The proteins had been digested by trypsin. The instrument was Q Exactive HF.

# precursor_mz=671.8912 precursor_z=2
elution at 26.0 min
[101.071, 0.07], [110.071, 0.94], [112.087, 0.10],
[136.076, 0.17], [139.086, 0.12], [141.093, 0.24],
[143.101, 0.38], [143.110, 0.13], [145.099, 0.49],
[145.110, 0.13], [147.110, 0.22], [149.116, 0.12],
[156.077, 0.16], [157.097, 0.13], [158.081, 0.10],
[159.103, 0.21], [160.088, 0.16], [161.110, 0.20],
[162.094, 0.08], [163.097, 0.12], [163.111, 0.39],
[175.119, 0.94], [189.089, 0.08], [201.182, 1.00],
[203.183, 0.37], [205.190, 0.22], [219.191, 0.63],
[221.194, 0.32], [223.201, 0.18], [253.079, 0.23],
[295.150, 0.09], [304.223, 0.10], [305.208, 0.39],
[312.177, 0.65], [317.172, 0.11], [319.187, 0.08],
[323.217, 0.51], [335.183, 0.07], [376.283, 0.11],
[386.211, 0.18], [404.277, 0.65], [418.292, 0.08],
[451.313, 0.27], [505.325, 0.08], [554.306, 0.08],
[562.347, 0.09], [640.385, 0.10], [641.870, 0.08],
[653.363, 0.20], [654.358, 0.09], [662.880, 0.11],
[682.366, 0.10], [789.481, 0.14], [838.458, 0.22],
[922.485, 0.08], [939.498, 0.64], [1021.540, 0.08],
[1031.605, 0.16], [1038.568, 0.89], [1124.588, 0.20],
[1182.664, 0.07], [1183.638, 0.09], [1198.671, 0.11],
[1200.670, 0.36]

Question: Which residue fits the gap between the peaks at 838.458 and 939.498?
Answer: They sit 101.040 apart, and that matches threonine (T) (residue mass 101.048).

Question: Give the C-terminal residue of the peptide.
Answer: Arginine [R].

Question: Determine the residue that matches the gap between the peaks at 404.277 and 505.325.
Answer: For a gap of 101.048, the match is threonine (T), with residue mass 101.048.

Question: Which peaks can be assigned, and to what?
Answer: 175.119 [y1 +R] | 312.177 [y2 +H] | 554.306 [y4 +LE] | 682.366 [y5 +Q] | 838.458 [y7 +GV] | 939.498 [y8 +T] | 404.277 [b1 +(itraq8)-V] | 505.325 [b2 +T] | 562.347 [b3 +G] | 789.481 [b5 +VQ] | 1031.605 [b7 +LE] | 295.150 [y2-NH3] | 922.485 [y8-NH3] | 376.283 [a1] | 662.880 [prec-H2O^2+] | 101.071 [immonium Q] | 110.071 [immonium H] | 112.087 [immonium R-NH3]

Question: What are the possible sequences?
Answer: (itraq8)-VTGVQLEHR (secure)

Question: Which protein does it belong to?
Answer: Putative secreted protein (C7M84_024561, A0A3R7PZP5), residues 188 to 196.

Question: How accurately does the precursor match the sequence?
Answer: Theory gives m/z 671.8909; the error is then +0.5 ppm.

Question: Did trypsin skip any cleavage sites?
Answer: None were missed.